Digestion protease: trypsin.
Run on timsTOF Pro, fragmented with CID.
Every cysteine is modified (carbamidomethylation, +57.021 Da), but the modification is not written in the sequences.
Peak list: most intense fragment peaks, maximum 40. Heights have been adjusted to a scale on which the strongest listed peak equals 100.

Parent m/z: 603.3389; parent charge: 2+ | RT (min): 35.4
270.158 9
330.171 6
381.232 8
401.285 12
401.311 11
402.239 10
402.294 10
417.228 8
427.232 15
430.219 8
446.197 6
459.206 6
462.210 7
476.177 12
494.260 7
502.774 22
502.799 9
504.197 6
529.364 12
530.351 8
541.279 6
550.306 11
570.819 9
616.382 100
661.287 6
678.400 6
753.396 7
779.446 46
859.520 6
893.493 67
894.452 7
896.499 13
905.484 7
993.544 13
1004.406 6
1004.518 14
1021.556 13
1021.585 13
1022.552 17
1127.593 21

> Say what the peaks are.
  401.285 y3
  616.382 y5
  779.446 y6
  893.493 y7
  1021.556 y8
  427.232 b4
  1004.518 y8-NH3
  502.774 y8-NH3²⁺
  1022.552 y8 isotope

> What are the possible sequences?
* AIQNYSQILR | secure, 99%

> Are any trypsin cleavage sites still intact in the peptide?
Count: 0.

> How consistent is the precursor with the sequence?
Error in ppm: +5.7 (calculated m/z 603.3355).

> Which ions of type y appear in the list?
y3, y5, y6, y7 and y8.

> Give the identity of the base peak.
Identity of m/z 616.382: y5 - the last 5 residues (SQILR), charge 1+.